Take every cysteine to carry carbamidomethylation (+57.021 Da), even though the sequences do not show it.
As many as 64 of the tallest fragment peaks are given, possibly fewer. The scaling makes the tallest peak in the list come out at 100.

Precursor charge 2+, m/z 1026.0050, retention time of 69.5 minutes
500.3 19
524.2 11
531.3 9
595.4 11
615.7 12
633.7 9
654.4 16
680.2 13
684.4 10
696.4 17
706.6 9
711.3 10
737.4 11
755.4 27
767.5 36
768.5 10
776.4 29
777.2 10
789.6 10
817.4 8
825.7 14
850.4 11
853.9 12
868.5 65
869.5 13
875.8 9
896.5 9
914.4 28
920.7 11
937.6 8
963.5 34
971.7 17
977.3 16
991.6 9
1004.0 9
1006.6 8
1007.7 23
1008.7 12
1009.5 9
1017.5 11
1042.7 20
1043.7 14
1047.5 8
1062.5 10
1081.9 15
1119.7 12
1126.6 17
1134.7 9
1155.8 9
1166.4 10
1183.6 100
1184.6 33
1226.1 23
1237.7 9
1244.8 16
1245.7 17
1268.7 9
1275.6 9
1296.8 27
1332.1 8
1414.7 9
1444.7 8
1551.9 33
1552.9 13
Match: ALEADPSAIGVLM[+15.9949]ATAM[+15.9949]MAR
Confidence: 50%
Alternative assignments: ALEADPSAIGVLM[+15.9949]ATAMM[+15.9949]AR (50%)
Measured neutral mass: 2049.995 Da
Labelled peaks under the best match: 524.2 [y4]; 595.4 [y5]; 696.4 [y6]; 767.5 [y7]; 914.4 [y8]; 1126.6 [y10]; 1183.6 [y11]; 1296.8 [y12]; 1551.9 [y15]; 776.4 [y15^2+]; 500.3 [b5]; 684.4 [b7]; 755.4 [b8]; 868.5 [b9]; 737.4 [b8-H2O]; 850.4 [b9-H2O]; 1006.6 [b11-H2O]; 1119.7 [b12-H2O]; 768.5 [y7 M+1]; 1184.6 [y11 M+1]; 1552.9 [y15 M+1]

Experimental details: The sample originates from Cutibacterium granulosum DSM 20700. The protease used was trypsin. Data were collected with CID fragmentation on Orbitrap Fusion Lumos. Low-resolution MS/MS; allow 0.5 m/z on fragment masses.